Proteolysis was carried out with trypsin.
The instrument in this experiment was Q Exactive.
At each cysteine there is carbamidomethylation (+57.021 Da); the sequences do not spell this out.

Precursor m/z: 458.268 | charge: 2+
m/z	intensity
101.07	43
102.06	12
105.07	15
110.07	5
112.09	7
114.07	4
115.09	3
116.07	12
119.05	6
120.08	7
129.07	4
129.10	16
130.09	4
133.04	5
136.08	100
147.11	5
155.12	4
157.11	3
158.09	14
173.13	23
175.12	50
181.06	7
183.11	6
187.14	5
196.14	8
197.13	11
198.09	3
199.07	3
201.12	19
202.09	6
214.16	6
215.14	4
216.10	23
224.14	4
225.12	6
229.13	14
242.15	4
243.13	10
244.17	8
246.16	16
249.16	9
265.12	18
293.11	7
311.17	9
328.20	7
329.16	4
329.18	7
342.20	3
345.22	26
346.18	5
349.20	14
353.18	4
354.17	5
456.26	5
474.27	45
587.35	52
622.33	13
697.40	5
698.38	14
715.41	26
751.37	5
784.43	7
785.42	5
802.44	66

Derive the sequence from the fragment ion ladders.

The precursor appears at m/z 458.268 with charge 2+; its neutral mass is 914.521 Da.

The y ladder begins at 19.018 (water plus a proton) and is read from the C-terminus:
y1 175.12: +156.10 = R
y2 246.16: +71.04 = A
y3 345.22: +99.06 = V
y4 474.27: +129.05 = E
y5 587.35: +113.08 = L/I
y6 715.41: +128.06 = Q
y7 802.44: +87.03 = S
Last y -> MH+ (whole peptide): 113.09 = L/I

The b series is read from the N-terminus and starts from a proton (1.007):
b2 201.12: +200.11 = a gap (could be L/I + S, or T + V, in either order)
b3 329.18: +128.06 = Q

The matching sequence is ISQLEVAR, which has a calculated mass of 914.519 Da. Telling L from I takes more than these masses.

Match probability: 99%
Assignments:
802.44	y7
587.35	y5
175.12	y1
474.27	y4
101.07	immonium Q
715.41	y6
345.22	y3
173.13	a2
216.10	int. SQ
201.12	b2
246.16	y2
158.09	y1-NH3
349.20	y6-H2O++
229.13	y2-NH3
698.38	y6-NH3
102.06	immonium E
243.13	int. LE
311.17	b3-H2O
329.18	b3
328.20	y3-NH3
784.43	y7-H2O
112.09	immonium R-NH3
214.16	int. QL-CO
225.12	int. LE-H2O
183.11	b2-H2O
456.26	y4-H2O
785.42	y7-NH3
697.40	y6-H2O
215.14	int. LE-CO
242.15	int. QL
342.20	int. LEV
198.09	int. SQ-H2O
157.11	y1-H2O